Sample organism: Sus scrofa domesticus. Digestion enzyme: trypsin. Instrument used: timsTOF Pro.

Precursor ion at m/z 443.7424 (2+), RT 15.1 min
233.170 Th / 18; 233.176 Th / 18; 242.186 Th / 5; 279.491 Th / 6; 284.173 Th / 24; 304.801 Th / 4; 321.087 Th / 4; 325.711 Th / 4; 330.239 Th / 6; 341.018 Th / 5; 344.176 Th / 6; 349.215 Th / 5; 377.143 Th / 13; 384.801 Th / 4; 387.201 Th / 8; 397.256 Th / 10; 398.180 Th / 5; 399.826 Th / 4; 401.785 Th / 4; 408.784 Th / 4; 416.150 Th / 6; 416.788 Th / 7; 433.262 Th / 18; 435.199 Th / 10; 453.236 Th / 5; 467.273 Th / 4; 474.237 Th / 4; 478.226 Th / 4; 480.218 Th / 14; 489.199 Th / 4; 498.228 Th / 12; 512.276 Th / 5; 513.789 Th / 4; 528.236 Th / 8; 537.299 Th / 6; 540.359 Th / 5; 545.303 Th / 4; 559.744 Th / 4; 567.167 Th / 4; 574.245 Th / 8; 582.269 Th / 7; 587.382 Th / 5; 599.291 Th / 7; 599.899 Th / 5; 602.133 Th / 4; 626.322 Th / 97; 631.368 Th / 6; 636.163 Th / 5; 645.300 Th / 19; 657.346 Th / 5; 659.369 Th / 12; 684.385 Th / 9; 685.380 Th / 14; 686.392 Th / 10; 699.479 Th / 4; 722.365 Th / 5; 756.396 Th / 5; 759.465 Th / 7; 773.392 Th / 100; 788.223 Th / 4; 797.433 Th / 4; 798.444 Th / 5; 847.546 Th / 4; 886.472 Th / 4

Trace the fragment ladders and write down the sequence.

The neutral mass of the precursor (m/z 443.7424, 2+) is 885.470 Da.

Stepping through the y ions from the C-terminus, beginning from water plus a proton (19.018):
y2 284.173: +265.155 = perhaps H + K (order unknown)
y3 397.256: +113.083 = L/I
y4 512.276: +115.020 = D
y5 626.322: +114.046 = N
y6 773.392: +147.070 = F
Between the last y ion and the whole peptide (MH+): 113.09 = L/I

From these steps alone: LFNDL(265.155 Da). L is written for L/I.

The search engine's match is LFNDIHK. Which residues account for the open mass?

HK accounts for the 265.155 gap (calc. 265.154).
Its calculated mass is 885.471 Da, and the precursor gives 885.470.

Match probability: 0.98
Assigned peaks:
y2: 284.173
int FND: 377.143
y6^2: 387.201
y3: 397.256
int NDIH: 480.218
y4: 512.276
y5: 626.322
b6-H2O: 722.365
y6: 773.392
p: 886.472